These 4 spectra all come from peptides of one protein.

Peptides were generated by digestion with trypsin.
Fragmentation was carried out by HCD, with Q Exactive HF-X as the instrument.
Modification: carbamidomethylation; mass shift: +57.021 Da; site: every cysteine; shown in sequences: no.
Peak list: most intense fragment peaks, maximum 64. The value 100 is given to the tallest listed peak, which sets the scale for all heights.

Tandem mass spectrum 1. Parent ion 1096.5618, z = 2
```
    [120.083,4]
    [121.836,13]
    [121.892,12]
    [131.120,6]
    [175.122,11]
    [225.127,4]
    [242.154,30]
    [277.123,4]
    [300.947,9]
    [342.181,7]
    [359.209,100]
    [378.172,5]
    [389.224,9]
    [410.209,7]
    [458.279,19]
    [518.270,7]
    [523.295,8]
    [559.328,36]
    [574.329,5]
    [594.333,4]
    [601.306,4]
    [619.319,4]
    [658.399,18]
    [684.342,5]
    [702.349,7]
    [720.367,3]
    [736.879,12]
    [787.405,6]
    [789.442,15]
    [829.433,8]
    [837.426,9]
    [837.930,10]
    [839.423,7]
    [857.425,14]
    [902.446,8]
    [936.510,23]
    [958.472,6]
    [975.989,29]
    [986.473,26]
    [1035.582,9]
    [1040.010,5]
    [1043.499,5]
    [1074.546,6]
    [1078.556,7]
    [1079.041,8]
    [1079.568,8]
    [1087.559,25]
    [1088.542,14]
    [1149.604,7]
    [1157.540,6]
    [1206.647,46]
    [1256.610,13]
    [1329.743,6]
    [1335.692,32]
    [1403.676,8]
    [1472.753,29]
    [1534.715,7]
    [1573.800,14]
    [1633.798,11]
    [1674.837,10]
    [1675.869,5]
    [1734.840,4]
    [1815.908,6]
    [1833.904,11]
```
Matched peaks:
120.083	imm(F)
175.122	y1
225.127	b2-17
242.154	b2
277.123	FE internal
342.181	y3-17
359.209	y3
378.172	FET internal
389.224	b3
458.279	y4
518.270	b4
559.328	y5
601.306	b5-18
619.319	b5
658.399	y6
702.349	b6-18
720.367	b6
736.879	y13^2
787.405	y14^2
789.442	y7
829.433	a7
837.930	y15^2
839.423	b7-18
857.425	b7
902.446	y16^2
936.510	y8
958.472	a8
975.989	y17^2
986.473	b8
1035.582	y9
1040.010	y18^2
1043.499	b9
1087.559	prec-18^2
1157.540	b10
1206.647	y11
1256.610	b11
1335.692	y12
1403.676	b12
1472.753	y13
1534.715	b13
1573.800	y14
1633.798	b14
1674.837	y15
1734.840	b15
1815.908	b16-18
1833.904	b16
Putative peptide: LQFETTHEGNVFMVTVPSR
P(correct): 99%

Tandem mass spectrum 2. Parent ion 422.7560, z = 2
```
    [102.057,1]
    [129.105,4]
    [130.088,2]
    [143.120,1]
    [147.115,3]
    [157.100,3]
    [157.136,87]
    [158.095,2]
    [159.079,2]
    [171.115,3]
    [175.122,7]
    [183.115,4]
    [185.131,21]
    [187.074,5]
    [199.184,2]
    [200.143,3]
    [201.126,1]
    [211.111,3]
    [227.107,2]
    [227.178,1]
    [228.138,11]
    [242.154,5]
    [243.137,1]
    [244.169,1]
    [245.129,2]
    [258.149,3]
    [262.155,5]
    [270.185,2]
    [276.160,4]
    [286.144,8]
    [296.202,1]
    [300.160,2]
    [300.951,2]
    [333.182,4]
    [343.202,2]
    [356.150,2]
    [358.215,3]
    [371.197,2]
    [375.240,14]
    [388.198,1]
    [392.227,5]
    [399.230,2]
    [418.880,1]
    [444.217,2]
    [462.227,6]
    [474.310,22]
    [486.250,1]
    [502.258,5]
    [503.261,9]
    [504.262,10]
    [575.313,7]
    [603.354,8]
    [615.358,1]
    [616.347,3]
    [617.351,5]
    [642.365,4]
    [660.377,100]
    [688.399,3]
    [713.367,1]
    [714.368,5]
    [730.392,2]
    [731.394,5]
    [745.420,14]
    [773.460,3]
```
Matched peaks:
102.057	imm(E)
143.120	LG-28 internal
157.136	a2
158.095	y1-17
159.079	GE-28 internal
171.115	LG internal
175.122	y1
183.115	IS-18 internal
185.131	b2
187.074	GE internal
201.126	IS internal
242.154	b3
245.129	y2-17
262.155	y2
286.144	GEV internal
300.160	LGE internal
343.202	a4
358.215	y3-17
371.197	b4
375.240	y3
399.230	LGEV internal
474.310	y4
603.354	y5
642.365	y6-18
660.377	y6
773.460	y7
Putative peptide: ALGEVISR
P(correct): 99%

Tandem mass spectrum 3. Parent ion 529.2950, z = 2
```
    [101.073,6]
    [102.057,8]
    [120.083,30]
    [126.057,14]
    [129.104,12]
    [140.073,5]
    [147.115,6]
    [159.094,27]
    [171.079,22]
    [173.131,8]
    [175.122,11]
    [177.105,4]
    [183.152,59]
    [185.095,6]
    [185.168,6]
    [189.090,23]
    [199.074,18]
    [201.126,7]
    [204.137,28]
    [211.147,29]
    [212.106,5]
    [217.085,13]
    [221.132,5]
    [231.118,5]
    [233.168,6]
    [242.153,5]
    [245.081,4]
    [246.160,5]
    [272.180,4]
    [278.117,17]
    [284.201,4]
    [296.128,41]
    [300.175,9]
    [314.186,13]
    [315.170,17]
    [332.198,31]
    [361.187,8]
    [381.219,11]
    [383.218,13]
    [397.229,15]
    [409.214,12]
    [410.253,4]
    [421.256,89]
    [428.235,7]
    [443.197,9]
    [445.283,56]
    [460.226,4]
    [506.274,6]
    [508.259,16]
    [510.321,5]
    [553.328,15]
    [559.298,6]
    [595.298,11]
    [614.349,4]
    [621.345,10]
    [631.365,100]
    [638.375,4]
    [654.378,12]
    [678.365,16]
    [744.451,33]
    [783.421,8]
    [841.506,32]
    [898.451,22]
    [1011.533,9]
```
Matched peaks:
101.073	imm(Q)
102.057	a1
129.104	y1-18
147.115	y1
159.094	imm(W)
183.152	PL-28 internal
185.095	SP internal
189.090	a2
199.074	b2-18
204.137	y2
211.147	PL internal
217.085	b2
242.153	LQ internal
272.180	LW-28 internal
296.128	b3-18
300.175	LW internal
314.186	y3-18
315.170	y3-17
332.198	y3
397.229	PLW internal
409.214	b4-18
421.256	y7^2
428.235	WLQ internal
445.283	y4
595.298	b5-18
631.365	y5
638.375	PLWLQ internal
744.451	y6
841.506	y7
Putative peptide: ESPLWLQGK
P(correct): 99%
Apparently also in the isolation window: SDKYGENLGLFGER, charge 3, m/z 528.93; its peaks: y1 175.122, y3 361.187, y4 508.259, y5 621.345, y6 678.365

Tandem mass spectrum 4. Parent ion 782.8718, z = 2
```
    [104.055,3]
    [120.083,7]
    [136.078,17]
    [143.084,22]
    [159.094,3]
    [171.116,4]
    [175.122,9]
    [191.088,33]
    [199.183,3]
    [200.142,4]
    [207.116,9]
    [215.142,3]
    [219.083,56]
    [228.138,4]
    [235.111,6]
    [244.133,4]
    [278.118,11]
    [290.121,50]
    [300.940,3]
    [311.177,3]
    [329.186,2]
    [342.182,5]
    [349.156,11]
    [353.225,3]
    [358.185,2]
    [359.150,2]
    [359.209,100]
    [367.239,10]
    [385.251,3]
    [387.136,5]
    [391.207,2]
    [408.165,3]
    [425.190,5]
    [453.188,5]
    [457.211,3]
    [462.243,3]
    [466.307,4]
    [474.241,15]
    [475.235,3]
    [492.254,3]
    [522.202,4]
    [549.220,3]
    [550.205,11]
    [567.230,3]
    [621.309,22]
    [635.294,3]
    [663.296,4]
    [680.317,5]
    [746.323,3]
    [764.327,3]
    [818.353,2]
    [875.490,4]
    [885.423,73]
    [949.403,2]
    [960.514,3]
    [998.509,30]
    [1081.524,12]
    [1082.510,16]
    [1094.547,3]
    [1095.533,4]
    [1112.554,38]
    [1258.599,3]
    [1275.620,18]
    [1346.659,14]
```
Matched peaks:
104.055	imm(M)
120.083	imm(F)
136.078	imm(Y)
175.122	y1
191.088	a2
200.142	NL-28 internal
207.116	AY-28 internal
215.142	LT internal
219.083	b2
228.138	NL internal
235.111	AY internal
278.118	YN internal
290.121	b3
311.177	NLT-18 internal
329.186	NLT internal
342.182	y3-17
349.156	AYN internal
359.209	y3
425.190	a4
453.188	b4
457.211	y4-17
462.243	AYNL internal
474.241	y4
492.254	YNLT internal
549.220	b5-18
550.205	b5-17
567.230	b5
621.309	y5
663.296	b6-17
680.317	b6
885.423	y7
998.509	y8
1094.547	y9-18
1095.533	y9-17
1112.554	y9
1258.599	y10-17
1275.620	y10
1346.659	y11
Putative peptide: SMAYNLTYFDPSR
P(correct): 99%

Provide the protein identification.
Phenylalanine--tRNA ligase beta subunit (pheT, A0A1D2L887, Brochothrix thermosphacta).

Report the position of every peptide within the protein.
ALGEVISR (21-28), ESPLWLQGK (238-246), LQFETTHEGNVFMVTVPSR (442-460), SMAYNLTYFDPSR (764-776).

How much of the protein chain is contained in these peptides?
6% of the protein: 49 of 802 residues.